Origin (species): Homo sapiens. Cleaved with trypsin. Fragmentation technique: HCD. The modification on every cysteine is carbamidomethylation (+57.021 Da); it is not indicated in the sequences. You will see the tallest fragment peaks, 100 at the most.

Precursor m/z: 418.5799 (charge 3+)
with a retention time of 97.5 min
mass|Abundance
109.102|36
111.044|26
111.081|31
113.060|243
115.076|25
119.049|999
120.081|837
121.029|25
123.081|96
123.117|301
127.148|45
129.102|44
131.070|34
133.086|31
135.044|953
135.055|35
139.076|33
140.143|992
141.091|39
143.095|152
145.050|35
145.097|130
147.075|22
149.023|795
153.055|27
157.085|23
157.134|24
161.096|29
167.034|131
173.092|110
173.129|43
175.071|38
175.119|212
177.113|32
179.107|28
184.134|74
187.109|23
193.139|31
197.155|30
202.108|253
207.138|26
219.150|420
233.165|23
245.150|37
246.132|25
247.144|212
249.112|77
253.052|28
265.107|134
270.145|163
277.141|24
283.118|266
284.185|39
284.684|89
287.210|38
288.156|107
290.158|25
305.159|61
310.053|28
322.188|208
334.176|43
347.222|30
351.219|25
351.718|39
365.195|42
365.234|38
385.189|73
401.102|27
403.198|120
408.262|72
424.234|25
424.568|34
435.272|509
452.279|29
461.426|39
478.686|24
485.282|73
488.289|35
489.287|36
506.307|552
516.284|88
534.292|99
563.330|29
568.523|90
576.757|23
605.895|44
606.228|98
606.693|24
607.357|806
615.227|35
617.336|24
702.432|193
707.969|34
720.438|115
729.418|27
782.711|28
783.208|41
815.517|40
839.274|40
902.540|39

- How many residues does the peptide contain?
  It has 11 residues.

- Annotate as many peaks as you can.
  120.08 [imm(F)], 607.36 [y5], 506.31 [y4], 435.27 [y3], 219.15 [a2], 247.14 [b2], 175.12 [y1], 322.19 [y2], 702.43 [y6-18], 270.15 [internal SSL-18], 403.20 [b4-18], 720.44 [y6], 288.16 [internal SSL], 534.29 [b5], 516.28 [b5-18], 408.26 [y7-18^2+], 305.16 [y2-17], 334.18 [b3], 815.52 [y7-18], 902.54 [y8-18], 351.72 [y6-18^2+], 489.29 [y4-17]

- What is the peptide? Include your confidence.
  FVSSLLTALFR
P(correct): 0.99
Next best: none

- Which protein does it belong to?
  Fanconi anemia group I protein (FANCI, Q9NVI1), residues 809 to 819.